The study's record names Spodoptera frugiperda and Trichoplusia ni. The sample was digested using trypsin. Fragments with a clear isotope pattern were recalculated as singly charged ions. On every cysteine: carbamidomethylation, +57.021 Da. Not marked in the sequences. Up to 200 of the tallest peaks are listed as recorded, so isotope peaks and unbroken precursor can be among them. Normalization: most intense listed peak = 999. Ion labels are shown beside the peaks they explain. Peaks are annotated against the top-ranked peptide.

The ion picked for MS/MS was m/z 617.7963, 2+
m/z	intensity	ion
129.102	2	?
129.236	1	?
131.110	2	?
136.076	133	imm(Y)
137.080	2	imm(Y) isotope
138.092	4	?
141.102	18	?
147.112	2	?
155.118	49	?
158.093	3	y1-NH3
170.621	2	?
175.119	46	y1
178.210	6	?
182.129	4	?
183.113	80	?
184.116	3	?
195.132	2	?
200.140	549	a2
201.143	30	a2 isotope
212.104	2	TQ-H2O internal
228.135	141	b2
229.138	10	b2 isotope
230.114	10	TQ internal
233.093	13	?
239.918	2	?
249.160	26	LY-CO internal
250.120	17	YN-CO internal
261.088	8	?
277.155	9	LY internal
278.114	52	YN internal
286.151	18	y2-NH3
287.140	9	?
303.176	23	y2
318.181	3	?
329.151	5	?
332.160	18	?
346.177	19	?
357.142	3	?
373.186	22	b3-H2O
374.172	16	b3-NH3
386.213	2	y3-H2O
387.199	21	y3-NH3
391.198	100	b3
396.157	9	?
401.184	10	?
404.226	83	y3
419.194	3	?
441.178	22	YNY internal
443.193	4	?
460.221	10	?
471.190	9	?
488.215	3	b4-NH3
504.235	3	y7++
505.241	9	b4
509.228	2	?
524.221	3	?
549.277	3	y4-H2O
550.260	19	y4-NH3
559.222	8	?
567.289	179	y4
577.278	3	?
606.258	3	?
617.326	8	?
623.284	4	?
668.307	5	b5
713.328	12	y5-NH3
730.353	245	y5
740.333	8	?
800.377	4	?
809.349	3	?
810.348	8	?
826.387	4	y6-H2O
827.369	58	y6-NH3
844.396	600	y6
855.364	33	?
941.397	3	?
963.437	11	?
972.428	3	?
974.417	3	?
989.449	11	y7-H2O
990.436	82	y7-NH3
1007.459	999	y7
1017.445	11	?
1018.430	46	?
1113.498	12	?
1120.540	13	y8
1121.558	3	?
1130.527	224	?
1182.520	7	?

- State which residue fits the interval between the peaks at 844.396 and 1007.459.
  The residue matching the gap of 163.063 is tyrosine (Y), residue mass 163.063.

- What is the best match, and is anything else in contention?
  NLYNYYTQR, probability 99%

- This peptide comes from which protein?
  UDP-glucuronosyltransferase (LOC113496210, A0A7E5VSP3, Trichoplusia ni), residues 204 to 212.